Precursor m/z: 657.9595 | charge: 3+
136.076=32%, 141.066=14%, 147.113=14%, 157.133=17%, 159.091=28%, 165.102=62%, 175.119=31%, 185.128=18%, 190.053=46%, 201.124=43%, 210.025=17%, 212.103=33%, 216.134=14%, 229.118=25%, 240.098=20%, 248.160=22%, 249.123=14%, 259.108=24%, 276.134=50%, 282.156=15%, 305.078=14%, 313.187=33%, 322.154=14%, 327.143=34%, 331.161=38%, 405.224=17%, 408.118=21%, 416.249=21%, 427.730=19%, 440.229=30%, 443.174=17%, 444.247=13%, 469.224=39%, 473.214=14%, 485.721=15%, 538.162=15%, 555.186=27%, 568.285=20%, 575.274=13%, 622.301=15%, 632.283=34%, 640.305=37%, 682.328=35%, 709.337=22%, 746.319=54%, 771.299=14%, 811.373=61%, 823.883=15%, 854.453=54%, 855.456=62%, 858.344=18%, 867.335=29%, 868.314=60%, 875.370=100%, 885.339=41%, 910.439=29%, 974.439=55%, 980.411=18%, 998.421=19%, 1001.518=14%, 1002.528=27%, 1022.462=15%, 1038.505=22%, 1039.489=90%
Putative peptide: QQC[+47.9847]FSKDIVENYFM[+15.9949]R, probability 90%
Chemical formula: C84H126N22O29S2
Error: +3.3 ppm
Explained intensity: 44%
Source protein: Transcription intermediary factor 1-beta (TRIM28, Q13263)
Residues: 122-136
Organism: Homo sapiens
Measured neutral mass: 1970.857 Da
Order taken from the database: Q1-C3, S5-D7, E10-N11
Fragment assignments: 136.076 (imm. Y), 175.119 (y1), 240.098 (b2-NH3), 322.154 (y2), 331.161 (int(SKD)), 405.224 (y3-CH4SO), 408.118 (b3), 443.174 (b7^2+), 444.247 (int(SKDI)), 469.224 (y3), 538.162 (b4-NH3), 555.186 (b4), 568.285 (y4-CH4SO), 632.283 (y4), 682.328 (y5-CH4SO), 709.337 (y11^2+), 811.373 (y6-CH4SO), 858.344 (y6-NH3), 867.335 (b7-H2O), 868.314 (b7-NH3), 875.370 (y6), 885.339 (b7), 910.439 (y7-CH4SO), 974.439 (y7), 980.411 (b8-H2O), 998.421 (b8)

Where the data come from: Sample: Homo sapiens. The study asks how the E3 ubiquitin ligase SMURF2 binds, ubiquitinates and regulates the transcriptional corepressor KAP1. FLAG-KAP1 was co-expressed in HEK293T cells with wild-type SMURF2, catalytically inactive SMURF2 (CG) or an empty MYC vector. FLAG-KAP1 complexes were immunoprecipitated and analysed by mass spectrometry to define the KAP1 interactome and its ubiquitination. Recorded for this sample: strain: HEK293T; material: cells; genotype: FLAG-KAP1 overexpression. The protein sample was treated with trypsin for digestion. Acquisition details: instrument Q Exactive, fragmentation HCD.